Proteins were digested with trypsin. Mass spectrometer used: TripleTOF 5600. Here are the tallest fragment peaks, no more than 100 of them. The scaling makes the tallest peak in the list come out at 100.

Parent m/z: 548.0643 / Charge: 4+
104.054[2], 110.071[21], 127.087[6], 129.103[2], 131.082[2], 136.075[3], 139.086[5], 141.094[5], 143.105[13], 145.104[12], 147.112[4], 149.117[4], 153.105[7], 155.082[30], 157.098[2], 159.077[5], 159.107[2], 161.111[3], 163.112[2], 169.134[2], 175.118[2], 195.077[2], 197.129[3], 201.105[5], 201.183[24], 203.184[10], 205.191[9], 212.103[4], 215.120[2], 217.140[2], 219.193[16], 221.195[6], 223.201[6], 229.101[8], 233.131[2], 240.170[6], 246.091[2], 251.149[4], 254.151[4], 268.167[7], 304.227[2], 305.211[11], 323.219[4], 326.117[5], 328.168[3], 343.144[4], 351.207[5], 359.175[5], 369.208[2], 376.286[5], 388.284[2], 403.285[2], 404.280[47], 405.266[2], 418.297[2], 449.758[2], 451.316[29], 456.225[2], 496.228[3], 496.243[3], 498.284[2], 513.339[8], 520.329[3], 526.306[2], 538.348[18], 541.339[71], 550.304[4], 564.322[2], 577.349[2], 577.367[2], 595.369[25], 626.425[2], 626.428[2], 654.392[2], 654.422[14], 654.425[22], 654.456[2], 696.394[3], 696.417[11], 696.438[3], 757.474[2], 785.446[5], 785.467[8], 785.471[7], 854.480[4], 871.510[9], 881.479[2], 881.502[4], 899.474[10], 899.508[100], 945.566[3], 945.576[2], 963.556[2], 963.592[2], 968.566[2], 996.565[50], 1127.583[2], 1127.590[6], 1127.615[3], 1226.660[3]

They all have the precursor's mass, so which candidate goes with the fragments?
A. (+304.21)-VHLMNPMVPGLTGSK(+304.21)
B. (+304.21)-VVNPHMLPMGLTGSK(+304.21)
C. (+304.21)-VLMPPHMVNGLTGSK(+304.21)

Choice A, (+304.21)-VHLMNPMVPGLTGSK(+304.21).

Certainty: confident
Annotated peaks:
- imm(M), 104.054
- imm(H), 110.071
- internal PG-CO, 127.087
- internal TG-CO, 131.082
- internal PG, 155.082
- internal TG, 159.077
- internal VP-CO, 169.134
- internal VP, 197.129
- internal PM-CO, 201.105
- internal NP, 212.103
- internal PM, 229.101
- internal MN, 246.091
- internal HL, 251.149
- internal VPG, 254.151
- internal PGL, 268.167
- intact tag, 305.211
- internal PMV, 328.168
- internal MNP, 343.144
- internal LMN, 359.175
- a1, 376.286
- b1, 404.280
- y1, 451.316
- internal LMNP, 456.225
- a2, 513.339
- y2-H2O, 520.329
- y2, 538.348
- b2, 541.339
- y3-H2O, 577.367
- y3, 595.369
- a3, 626.428
- b3, 654.425
- y4, 696.417
- b4, 785.467
- a5, 871.510
- b5-H2O, 881.502
- b5, 899.508
- y7-H2O, 945.566
- y7, 963.592
- a6, 968.566
- b6, 996.565
- b7, 1127.590
- b8, 1226.660